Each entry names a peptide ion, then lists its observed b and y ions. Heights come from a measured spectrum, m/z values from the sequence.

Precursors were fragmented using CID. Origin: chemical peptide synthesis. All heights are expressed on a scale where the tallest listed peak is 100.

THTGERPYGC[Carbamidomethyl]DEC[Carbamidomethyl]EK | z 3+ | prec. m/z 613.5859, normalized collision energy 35
199.095 1 b4++
218.597 1 y3++
239.114 19 b2+
276.155 1 y2+
340.162 2 b3+
341.667 1 b6++
390.193 1 b7++
397.183 1 b4+
420.647 1 y6++
436.186 2 y3+
449.157 1 y7++
471.725 1 b8++
500.236 1 b9++
526.226 1 b5+
530.689 1 y8++
565.229 8 y4+
580.251 8 b10++
637.765 3 b11++
657.266 3 y10++
680.256 1 y5+
682.327 1 b6+
702.286 1 b12++
721.787 1 y11++
750.298 54 y12++
779.379 1 b7+
800.822 100 y13++
840.286 1 y6+
846.823 5 b14++
869.351 1 y14++
897.308 1 y7+
942.443 1 b8+
999.464 1 b9+
1060.371 1 y8+
1157.424 1 y9+
1159.495 1 b10+
1274.522 1 b11+
1313.525 1 y10+
1403.564 1 b12+
1442.568 1 y11+
1499.589 1 y12+

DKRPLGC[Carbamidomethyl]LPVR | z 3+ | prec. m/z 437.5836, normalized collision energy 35
175.119 12 y1+
186.124 8 y3++
200.619 1 b3++
242.666 2 y4++
244.129 2 b2+
249.145 1 b4++
274.187 5 y2+
305.687 3 b5++
322.681 3 y5++
334.198 4 b6++
351.192 2 y6++
371.240 100 y3+
407.734 5 y7++
414.213 19 b7++
456.260 6 y8++
470.755 31 b8++
484.324 23 y4+
497.283 2 b4+
534.311 30 y9++
568.816 10 b10++
598.358 4 y10++
610.367 4 b5+
644.355 5 y5+
667.389 4 b6+
701.376 8 y6+
814.460 1 y7+
827.419 1 b7+
911.513 1 y8+
940.503 2 b8+

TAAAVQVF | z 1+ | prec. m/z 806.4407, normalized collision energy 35
244.129 1 b3+
265.155 1 y2+
315.166 4 b4+
393.213 13 y3+
414.235 17 b5+
492.282 3 y4+
542.293 32 b6+
563.319 2 y5+
634.356 5 y6+
641.362 100 b7+
705.393 1 y7+

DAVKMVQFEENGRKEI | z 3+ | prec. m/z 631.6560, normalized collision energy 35
187.071 7 b2+
195.123 4 y3++
261.145 3 y2+
273.141 1 b5++
273.174 1 y4++
286.140 8 b3+
358.706 10 y6++
386.705 4 b7++
389.239 5 y3+
414.235 13 b4+
423.227 13 y7++
460.239 4 b8++
487.749 17 y8++
524.760 4 b9++
545.275 26 b5+
545.341 26 y4+
589.282 38 b10++
602.362 100 y5+
625.312 1 y10++
644.344 11 b6+
646.303 9 b11++
674.846 73 y11++
716.405 37 y6+
740.367 58 y12++
752.864 60 b13++
772.402 23 b7+
816.912 20 b14++
845.448 47 y7+
881.433 22 b15++
889.467 9 y15++
919.471 8 b8+
974.490 12 y8+
1048.513 5 b9+
1121.559 7 y9+
1177.556 2 b10+
1249.617 1 y10+
1291.599 1 b11+
1348.620 1 b12+
1348.686 1 y11+

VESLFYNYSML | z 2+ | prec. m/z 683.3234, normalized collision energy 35
229.118 2 b2+
263.142 5 y2+
316.150 2 b3+
350.174 8 y3+
429.234 8 b4+
513.238 22 y4+
576.303 35 b5+
627.281 100 y5+
739.366 77 b6+
790.344 66 y6+
853.409 21 b7+
937.412 20 y7+
1016.472 15 b8+
1050.496 4 y8+
1103.504 14 b9+
1137.529 2 y9+
1234.545 28 b10+

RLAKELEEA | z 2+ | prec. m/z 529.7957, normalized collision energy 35
219.098 8 y2+
235.166 1 b4++
270.192 12 b2+
299.687 8 b5++
341.230 52 b3+
348.140 5 y3+
356.229 13 b6++
395.203 1 y7++
420.751 32 b7++
451.745 2 y8++
461.224 6 y4+
469.325 40 b4+
485.272 100 b8++
590.267 3 y5+
598.367 46 b5+
711.451 60 b6+
718.362 5 y6+
789.399 3 y7+
840.494 82 b7+
902.483 5 y8+
969.536 1 b8+

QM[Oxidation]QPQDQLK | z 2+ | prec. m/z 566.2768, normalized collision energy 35
252.145 1 y4++
260.197 7 y2+
276.101 9 b2+
316.174 1 y5++
364.701 3 y6++
388.255 20 y3+
404.160 3 b3+
428.730 6 y7++
501.213 1 b4+
502.247 2 y8++
503.282 16 y4+
629.271 1 b5+
631.341 3 y5+
728.394 100 y6+
744.298 6 b6+
856.452 11 y7+
872.357 1 b7+
985.441 3 b8+
1003.488 1 y8+